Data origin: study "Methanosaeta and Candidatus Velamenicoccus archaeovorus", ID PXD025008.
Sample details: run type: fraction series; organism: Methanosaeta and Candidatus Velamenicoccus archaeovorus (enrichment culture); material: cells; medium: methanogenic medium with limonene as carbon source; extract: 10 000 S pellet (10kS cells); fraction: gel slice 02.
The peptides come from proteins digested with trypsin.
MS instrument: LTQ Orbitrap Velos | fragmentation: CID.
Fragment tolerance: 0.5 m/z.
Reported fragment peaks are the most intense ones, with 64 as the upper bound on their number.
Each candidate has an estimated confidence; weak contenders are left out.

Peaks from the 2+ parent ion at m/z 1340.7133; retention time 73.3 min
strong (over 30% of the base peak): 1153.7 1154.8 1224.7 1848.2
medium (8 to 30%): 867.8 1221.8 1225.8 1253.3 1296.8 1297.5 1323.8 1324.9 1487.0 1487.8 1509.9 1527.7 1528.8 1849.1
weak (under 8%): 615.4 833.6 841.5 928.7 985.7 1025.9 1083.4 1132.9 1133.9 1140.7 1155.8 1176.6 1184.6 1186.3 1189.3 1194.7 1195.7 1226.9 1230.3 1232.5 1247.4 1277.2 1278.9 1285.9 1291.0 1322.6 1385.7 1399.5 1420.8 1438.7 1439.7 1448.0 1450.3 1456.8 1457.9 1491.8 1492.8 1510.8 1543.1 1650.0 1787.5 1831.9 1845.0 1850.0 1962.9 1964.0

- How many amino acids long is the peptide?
  Peptide length = 25 residues.

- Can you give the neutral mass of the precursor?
  2679.412 Da. Working: subtract the proton mass 1.00728 from the m/z, then multiply by 2.

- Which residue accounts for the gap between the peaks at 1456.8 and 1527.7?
  Between the peaks lies a gap of 70.9, matching alanine (A), for which the residue mass is 71.0.

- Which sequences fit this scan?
  VTITTTTDPTYYVAPAGSLINVLNR [0.99]

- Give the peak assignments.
  615.4,y5
841.5,y7
928.7,y8
985.7,y9
1153.7,y11
1224.7,y12
1323.8,y13
1487.0,y14
1650.0,y15
1848.2,y17
833.6,b8
1194.7,b11
1456.8,b13
1527.7,b14
1176.6,b11-H2O
1438.7,b13-H2O
1509.9,b14-H2O
1154.8,y11 isotope
1195.7,b11 isotope
1225.8,y12 isotope
1324.9,y13 isotope
1439.7,b13-H2O isotope
1457.9,b13 isotope
1487.8,y14 isotope
1528.8,b14 isotope
1849.1,y17 isotope

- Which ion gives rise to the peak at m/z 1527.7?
  Identity of m/z 1527.7: b14 - the first 14 residues (VTITTTTDPTYYVA), charge 1+.

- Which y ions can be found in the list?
  y5, y7, y8, y9, y11, y12, y13, y14, y15 and y17.

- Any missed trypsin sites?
  There are none.